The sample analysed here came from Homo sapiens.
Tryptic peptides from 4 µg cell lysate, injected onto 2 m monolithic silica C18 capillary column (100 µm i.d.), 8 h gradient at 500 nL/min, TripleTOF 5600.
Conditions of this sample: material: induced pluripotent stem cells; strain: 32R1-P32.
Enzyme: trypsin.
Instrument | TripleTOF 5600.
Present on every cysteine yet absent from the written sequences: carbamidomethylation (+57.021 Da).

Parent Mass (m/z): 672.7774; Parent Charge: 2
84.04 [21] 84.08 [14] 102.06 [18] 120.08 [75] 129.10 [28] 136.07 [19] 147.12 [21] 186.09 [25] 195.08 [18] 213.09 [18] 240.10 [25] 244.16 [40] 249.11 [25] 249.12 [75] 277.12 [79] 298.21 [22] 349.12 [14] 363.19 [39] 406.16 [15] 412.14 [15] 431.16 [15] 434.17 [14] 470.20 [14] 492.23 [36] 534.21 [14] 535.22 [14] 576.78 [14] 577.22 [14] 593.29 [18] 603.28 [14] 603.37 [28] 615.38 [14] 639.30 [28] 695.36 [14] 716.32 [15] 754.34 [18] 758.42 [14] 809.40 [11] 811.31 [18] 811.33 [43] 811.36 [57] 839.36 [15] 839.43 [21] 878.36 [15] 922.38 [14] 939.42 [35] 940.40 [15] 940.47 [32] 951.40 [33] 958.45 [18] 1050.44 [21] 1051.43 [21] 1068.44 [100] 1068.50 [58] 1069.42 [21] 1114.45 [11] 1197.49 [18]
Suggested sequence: FEEQGDFESEK (0.99)
Intensity explained: 45%
Backbone bonds with an ion: 9 of 10
Protein's organism: Homo sapiens
Observed mass: 1343.540 Da
Residues the ladder does not order: G5-D6
Assigned peaks:
84.04 [21] [immonium E-H2O] 84.08 [14] [n/a] 102.06 [18] [immonium E] 120.08 [75] [n/a] 129.10 [28] [y1-H2O] 136.07 [19] [n/a] 147.12 [21] [y1] 186.09 [25] [n/a] 195.08 [18] [n/a] 213.09 [18] [n/a] 240.10 [25] [n/a] 244.16 [40] [n/a] 249.11 [25] [n/a] 249.12 [75] [a2] 277.12 [79] [b2] 298.21 [22] [n/a] 349.12 [14] [n/a] 363.19 [39] [y3] 406.16 [15] [b3] 412.14 [15] [n/a] 431.16 [15] [n/a] 434.17 [14] [n/a] 470.20 [14] [y8++] 492.23 [36] [y4] 534.21 [14] [b4] 535.22 [14] [n/a] 576.78 [14] [n/a] 577.22 [14] [n/a] 593.29 [18] [n/a] 603.28 [14] [n/a] 603.37 [28] [n/a] 615.38 [14] [n/a] 639.30 [28] [y5] 695.36 [14] [n/a] 716.32 [15] [n/a] 754.34 [18] [n/a] 758.42 [14] [n/a] 809.40 [11] [n/a] 811.31 [18] [n/a] 811.33 [43] [y7] 811.36 [57] [n/a] 839.36 [15] [n/a] 839.43 [21] [n/a] 878.36 [15] [n/a] 922.38 [14] [y8-NH3] 939.42 [35] [y8] 940.40 [15] [n/a] 940.47 [32] [n/a] 951.40 [33] [n/a] 958.45 [18] [n/a] 1050.44 [21] [y9-H2O] 1051.43 [21] [y9-NH3] 1068.44 [100] [y9] 1068.50 [58] [n/a] 1069.42 [21] [b9] 1114.45 [11] [n/a] 1197.49 [18] [y10]